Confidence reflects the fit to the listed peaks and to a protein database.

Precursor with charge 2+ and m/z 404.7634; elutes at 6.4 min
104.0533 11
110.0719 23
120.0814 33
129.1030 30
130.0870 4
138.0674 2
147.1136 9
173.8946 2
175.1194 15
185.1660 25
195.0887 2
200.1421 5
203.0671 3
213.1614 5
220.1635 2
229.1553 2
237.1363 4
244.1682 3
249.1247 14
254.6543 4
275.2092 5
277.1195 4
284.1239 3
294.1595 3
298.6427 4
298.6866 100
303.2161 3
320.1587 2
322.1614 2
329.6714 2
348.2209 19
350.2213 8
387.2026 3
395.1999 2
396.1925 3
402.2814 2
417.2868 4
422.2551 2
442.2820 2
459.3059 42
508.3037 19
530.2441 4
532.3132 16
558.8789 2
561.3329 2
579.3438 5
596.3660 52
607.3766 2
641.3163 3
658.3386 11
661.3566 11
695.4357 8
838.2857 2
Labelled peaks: 175.1194 y(1) +R, 303.2161 y(2) +K, 402.2814 y(3) +V, 459.3059 y(4) +G, 596.3660 y(5) +H, 298.6866 y(5) 2+, 695.4357 y(6) +V, 348.2209 y(6) 2+, 213.1614 b(2) +IV, 350.2213 b(3) +H, 442.2820 y(4)-NH3, 579.3438 y(5)-NH3, 185.1660 a(2), 195.0887 internal HG, 237.1363 internal VH, 294.1595 internal VHG, 422.2551 internal HGVK, 110.0719 imm. H
Call: IVHGVKR
Match confidence: 0.99
Mods: none
Precursor error: +5.4 ppm
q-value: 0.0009
Neutral mass: 807.512 Da
Cleavage: one end was not made by the enzyme
Stretches of unproven order: none

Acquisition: Peptides were produced with trypsin as the protease. Instrument used: Orbitrap Exploris 480. Fragmentation used: HCD.